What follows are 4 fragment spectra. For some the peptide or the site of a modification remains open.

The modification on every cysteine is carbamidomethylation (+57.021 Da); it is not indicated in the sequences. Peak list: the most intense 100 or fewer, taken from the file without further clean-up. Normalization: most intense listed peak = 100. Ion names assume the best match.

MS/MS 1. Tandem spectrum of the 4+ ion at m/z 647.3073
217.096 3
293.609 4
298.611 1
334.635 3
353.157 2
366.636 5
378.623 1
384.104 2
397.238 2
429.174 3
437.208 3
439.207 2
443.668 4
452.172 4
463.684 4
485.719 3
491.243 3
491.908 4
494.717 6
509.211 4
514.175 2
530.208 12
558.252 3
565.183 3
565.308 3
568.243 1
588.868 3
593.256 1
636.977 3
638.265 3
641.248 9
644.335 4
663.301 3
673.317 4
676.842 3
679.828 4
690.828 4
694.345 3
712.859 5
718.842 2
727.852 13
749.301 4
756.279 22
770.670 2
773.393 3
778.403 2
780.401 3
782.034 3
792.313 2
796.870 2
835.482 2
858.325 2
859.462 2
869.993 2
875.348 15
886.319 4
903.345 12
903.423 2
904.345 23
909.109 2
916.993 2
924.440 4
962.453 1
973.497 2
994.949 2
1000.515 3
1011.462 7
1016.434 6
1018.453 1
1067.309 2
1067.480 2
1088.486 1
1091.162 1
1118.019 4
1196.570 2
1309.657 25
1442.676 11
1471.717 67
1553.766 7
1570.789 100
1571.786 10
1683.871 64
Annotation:
- b3, 353.157
- b7-NH3²⁺, 443.668
- b7²⁺, 452.172
- y11³⁺, 491.243
- b9²⁺, 558.252
- y4, 565.308
- b5, 641.248
- y5, 694.345
- y11-NH3²⁺, 727.852
- b6, 756.279
- a7, 875.348
- b7-NH3, 886.319
- b7, 903.345
- y7, 924.440
- y15²⁺, 973.497
- b16²⁺, 1011.462
- b8, 1016.434
- y11, 1471.717
- y12-NH3, 1553.766
- y12, 1570.789
- y12 isotope, 1571.786
- y13, 1683.871
Ranking:
- SHQCQDFIVYLRDETEFRDK | 90%
Taxon: Homo sapiens
Residues whose order the peaks leave open: S1-Q3, C4-Q5, Y10-D13, E14-T15, F17-K20

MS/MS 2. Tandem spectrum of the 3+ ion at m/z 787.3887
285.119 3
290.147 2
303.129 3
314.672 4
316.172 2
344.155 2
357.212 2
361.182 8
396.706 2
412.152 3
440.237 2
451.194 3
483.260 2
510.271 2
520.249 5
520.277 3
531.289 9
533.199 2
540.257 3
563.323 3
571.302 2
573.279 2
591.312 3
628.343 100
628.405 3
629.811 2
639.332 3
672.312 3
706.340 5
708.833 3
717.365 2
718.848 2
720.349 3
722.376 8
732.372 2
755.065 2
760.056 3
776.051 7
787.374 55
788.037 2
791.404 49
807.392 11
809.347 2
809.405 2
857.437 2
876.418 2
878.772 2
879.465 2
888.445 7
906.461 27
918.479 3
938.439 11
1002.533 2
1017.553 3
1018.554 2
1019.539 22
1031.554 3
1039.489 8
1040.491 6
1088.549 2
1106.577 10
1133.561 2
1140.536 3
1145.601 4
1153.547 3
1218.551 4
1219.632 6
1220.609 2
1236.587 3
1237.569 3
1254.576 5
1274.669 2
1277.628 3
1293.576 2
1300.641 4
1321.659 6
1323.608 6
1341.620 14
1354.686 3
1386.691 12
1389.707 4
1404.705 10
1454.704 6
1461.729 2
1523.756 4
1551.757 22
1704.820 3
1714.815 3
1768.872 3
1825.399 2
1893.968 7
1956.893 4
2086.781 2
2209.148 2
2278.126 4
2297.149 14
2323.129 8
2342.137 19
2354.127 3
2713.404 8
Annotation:
- b8-NH3²⁺, 510.271
- y8²⁺, 520.249
- y6, 791.404
- b15²⁺, 906.461
- y7, 938.439
- b8-NH3, 1019.539
- y8, 1039.489
- y8 isotope, 1040.491
- b13-H2O, 1551.757
Ranking:
- KYVMSWIKPGMTM[+15.9949]IEICEK | 70%

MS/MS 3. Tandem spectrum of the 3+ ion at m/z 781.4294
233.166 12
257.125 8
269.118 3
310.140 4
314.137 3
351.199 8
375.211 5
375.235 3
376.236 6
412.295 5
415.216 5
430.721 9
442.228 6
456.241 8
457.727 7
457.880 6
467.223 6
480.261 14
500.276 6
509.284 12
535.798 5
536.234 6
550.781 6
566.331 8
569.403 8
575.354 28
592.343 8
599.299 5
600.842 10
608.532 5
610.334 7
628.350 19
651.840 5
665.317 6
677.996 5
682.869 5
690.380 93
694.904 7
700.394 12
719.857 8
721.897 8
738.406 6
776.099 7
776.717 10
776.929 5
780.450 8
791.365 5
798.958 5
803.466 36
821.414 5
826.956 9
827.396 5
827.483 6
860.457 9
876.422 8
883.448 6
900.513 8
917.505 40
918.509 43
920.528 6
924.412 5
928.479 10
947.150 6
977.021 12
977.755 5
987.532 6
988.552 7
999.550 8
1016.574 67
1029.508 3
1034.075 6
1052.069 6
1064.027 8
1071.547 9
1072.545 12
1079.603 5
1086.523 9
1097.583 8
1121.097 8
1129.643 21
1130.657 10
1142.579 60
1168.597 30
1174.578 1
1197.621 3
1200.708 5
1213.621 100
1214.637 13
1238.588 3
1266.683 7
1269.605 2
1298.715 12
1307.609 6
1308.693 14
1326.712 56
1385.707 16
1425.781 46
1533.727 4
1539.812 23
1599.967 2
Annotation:
- internal-NAA, 257.125
- internal-PES, 314.137
- y3, 375.235
- internal-DSLV, 415.216
- b8²⁺, 430.721
- internal-VNLD, 442.228
- b4, 456.241
- y9-NH3²⁺, 500.276
- internal-PNAALV, 566.331
- y5, 575.354
- y11-NH3²⁺, 592.343
- y11²⁺, 600.842
- y6, 690.380
- y7, 803.466
- b16²⁺, 826.956
- b8, 860.457
- y17²⁺, 900.513
- y8, 917.505
- y8 isotope, 918.509
- y9-NH3, 999.550
- y9, 1016.574
- b20²⁺, 1034.075
- b10, 1071.547
- y10, 1129.643
- b11, 1142.579
- y11, 1200.708
- b12, 1213.621
- a13, 1298.715
- b13-H2O, 1308.693
- b13, 1326.712
- b14, 1425.781
- b15, 1539.812
Ranking:
- KTPESFLGPNAALVNLDSLVTR | 90%
Residues whose order the peaks leave open: K1-E4, F6-G8, P9-N10, S18-L19, T21-R22

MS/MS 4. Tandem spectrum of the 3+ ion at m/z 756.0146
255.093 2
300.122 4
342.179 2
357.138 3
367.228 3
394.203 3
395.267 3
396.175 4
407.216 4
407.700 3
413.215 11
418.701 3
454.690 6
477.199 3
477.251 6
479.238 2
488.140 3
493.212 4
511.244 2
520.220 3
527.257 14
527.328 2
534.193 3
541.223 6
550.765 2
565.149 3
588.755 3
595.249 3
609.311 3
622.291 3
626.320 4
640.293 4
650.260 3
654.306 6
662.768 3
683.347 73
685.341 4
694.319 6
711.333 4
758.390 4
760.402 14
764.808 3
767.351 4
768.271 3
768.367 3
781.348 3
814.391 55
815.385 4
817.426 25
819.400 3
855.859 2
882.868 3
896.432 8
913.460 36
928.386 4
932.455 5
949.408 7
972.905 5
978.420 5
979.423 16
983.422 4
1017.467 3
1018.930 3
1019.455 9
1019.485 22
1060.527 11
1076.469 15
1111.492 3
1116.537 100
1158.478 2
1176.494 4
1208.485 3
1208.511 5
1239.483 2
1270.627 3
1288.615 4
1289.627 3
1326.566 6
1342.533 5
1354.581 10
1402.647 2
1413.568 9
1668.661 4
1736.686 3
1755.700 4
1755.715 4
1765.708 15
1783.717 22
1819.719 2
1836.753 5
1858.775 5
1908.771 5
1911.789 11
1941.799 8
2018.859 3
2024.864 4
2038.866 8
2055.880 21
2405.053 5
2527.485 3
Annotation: -
Ranking: unassigned

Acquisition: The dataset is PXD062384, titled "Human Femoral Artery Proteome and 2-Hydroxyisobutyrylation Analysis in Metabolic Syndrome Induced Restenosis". In terms of species, the sample is from Homo sapiens. The peptides come from proteins digested with trypsin. The measurements were made on timsTOF Pro. These are deconvoluted peaks, so an ion of higher charge, the precursor included, can appear at its 1+ m/z.